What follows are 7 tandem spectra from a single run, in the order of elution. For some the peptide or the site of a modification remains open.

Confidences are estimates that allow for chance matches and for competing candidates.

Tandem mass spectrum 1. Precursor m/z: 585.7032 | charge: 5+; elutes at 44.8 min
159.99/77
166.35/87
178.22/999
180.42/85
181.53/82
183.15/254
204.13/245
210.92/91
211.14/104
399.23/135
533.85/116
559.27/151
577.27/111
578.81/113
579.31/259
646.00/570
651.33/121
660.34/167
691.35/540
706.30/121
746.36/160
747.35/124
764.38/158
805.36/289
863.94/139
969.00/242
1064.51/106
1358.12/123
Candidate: KSDLDTSKPLSEK[+114.0429]PITHKVEEEDGK
Assignment confidence: 65%
Other possibilities: KSDLDTSK[+114.0429]PLSEKPITHKVEEEDGK (25%)
The site of the modification is ambiguous.
From protein: Solute carrier family 12 member 2 (SLC12A2, P55011) | Position in protein: 959-983 | Protein's organism: Homo sapiens | Precursor neutral mass: 2923.480 Da
Identified fragments under the best match: 204.13: y2 +GK, 706.30: y6, 805.36: y7 +V, 691.35: y12++, 559.27: b5, 747.35: b7 +TS, 651.33: b12++, 577.27: y10-H2O++

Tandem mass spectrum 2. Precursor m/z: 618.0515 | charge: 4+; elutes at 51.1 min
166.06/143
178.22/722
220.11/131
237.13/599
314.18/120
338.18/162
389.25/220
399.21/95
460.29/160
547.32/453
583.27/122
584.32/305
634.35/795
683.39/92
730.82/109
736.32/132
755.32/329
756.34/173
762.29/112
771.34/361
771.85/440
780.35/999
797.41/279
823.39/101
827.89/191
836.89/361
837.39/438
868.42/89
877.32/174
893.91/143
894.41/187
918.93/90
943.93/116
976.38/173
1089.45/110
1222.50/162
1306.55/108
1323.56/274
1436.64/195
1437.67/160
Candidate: VHTFVVDC[+57.0215]SNREDIYSSAK[+114.0429]K
Assignment confidence: 80%
Other possibilities: VHTFVVDC[+57.0215]SNREDIYSSAKK[+114.0429] (15%)
The site of the modification is ambiguous.
From protein: Estradiol 17-beta-dehydrogenase 11 (HSD17B11, Q8NBQ5) | Position in protein: 87-106 | Protein's organism: Homo sapiens | Precursor neutral mass: 2468.177 Da
Identified fragments under the best match: 389.25: y2 +K[+114.0429]K, 460.29: y3 +A, 547.32: y4 +S, 634.35: y5 +S, 797.41: y6 +Y, 399.21: y6++, 893.91: y14++, 237.13: b2 +VH, 338.18: b3 +T, 584.32: b5 +FV, 683.39: b6 +V, 780.35: b13++, 836.89: b14++ +I, 771.34: b13-H2O++, 827.89: b14-H2O++, 771.85: b13-H2O++ M+1, 837.39: b14++ M+1, 894.41: y14++ M+1

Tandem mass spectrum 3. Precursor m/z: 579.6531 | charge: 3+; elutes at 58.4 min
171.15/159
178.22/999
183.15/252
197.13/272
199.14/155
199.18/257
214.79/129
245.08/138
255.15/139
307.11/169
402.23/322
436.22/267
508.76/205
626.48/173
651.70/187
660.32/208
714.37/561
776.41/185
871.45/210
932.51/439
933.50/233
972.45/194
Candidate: VPIPVK[+114.0429]ESIEEPSAK
Assignment confidence: 90%
Formula: C77H129N19O26 | Precursor mass error: +1.1 ppm | From protein: U5 small nuclear ribonucleoprotein 200 kDa helicase (SNRNP200, O75643) | Position in protein: 1044-1058 | Protein's organism: Homo sapiens | Precursor neutral mass: 1735.937 Da | Stretches of unproven order: V1-P2, P4-I9, P12-K15
Identified fragments: 402.23: y4, 660.32: y6 +EE, 714.37: y12++, 197.13: b2 +VP, 972.45: y9-NH3

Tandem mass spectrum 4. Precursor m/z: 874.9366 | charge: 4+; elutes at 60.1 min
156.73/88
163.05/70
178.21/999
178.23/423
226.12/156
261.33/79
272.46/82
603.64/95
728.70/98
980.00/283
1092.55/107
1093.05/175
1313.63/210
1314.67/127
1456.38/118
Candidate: ENFC[+57.0215]NIHVSLVPQPSSTGEQK[+114.0429]TKPTQNSVR
Assignment confidence: 35%
Other possibilities: ENFC[+57.0215]NIHVSLVPQPSSTGEQKTK[+114.0429]PTQNSVR (25%)
The site of the modification is ambiguous.
Precursor neutral mass: 3495.717 Da
Identified fragments under the best match: 980.00: y17++, 1092.55: y19++ +PQ, 728.70: y19+++, 1313.63: b11, 1093.05: y19++ M+1

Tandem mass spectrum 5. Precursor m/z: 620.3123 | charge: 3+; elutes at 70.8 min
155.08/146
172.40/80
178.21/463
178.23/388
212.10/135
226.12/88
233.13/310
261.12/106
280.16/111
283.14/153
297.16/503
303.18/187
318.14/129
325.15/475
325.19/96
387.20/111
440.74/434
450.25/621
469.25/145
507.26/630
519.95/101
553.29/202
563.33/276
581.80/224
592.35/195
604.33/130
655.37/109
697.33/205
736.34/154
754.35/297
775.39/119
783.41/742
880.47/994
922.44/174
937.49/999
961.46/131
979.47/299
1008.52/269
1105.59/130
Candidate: GSK[+114.0429]FYGPAGPYGIFAGR
Assignment confidence: 99%
Formula: C87H123N23O23 | Precursor mass error: -0.6 ppm | From protein: Membrane-associated progesterone receptor component 2 (PGRMC2, O15173) | Position in protein: 133-149 | Protein's organism: Homo sapiens | Precursor neutral mass: 1857.915 Da | Stretches of unproven order: G1-Y5, Y11-G12, A15-R17
Identified fragments: 303.18: y3 +AGR, 450.25: y4 +F, 563.33: y5 +I, 783.41: y7 +YG, 880.47: y8 +P, 440.74: y8++, 937.49: y9 +G, 469.25: y9++, 1008.52: y10 +A, 1105.59: y11 +P, 553.29: y11++, 581.80: y12++ +G, 697.33: b5, 754.35: b6 +G, 922.44: b8 +PA, 979.47: b9 +G, 736.34: b6-H2O, 961.46: b9-H2O, 155.08: int. GP, 226.12: int. GPA, 233.13: int. PY-CO, 261.12: int. PY, 283.14: int. GPAG, 318.14: int. YGP

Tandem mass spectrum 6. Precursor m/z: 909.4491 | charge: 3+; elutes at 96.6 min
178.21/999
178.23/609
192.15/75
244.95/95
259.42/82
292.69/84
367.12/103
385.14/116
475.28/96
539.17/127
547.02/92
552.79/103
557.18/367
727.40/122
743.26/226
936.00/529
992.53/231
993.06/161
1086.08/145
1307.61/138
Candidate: [-17.0265]-QGDTGDWIGTFLGHK[+114.0429]GAVWGATLNK
Assignment confidence: 45%
Other possibilities: [-17.0265]-QGDTGDWIGTFLGHKGAVWGATLNK[+114.0429] (15%)
The site of the modification is ambiguous.
Precursor neutral mass: 2725.325 Da
Identified fragments under the best match: 475.28: y4, 936.00: y17++, 992.53: y18++ +I, 385.14: b4, 557.18: b6 +GD, 743.26: b7 +W, 367.12: b4-H2O, 539.17: b6-H2O

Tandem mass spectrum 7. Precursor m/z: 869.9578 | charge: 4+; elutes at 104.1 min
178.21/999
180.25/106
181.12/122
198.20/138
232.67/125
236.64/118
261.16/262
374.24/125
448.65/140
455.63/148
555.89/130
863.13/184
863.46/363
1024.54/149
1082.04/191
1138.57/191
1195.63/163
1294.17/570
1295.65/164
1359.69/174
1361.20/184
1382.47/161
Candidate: FLLVGQTMPTLLDEDLTK[+114.0429]DGIEALSSRPFR
Assignment confidence: 60%
Precursor neutral mass: 3475.802 Da
Identified fragments: 1024.54: y17++, 1082.04: y18++ +D, 1138.57: y19++ +L, 1294.17: y22++ +PTL, 863.13: y22+++, 1359.69: y23++ +M, 261.16: b2 +FL, 374.24: b3 +L, 863.46: y22+++ M+1

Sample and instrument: Species: Homo sapiens. Sample conditions: strain: HEK293T; material: cells; genotype: mysterin ATPase mutant (K2426A/K2775A) overexpression; extract: K-ε-GG ubiquitin remnant peptide enrichment. The enzyme used for digestion was trypsin. Precursors were fragmented using HCD; instrument: Orbitrap Fusion Lumos.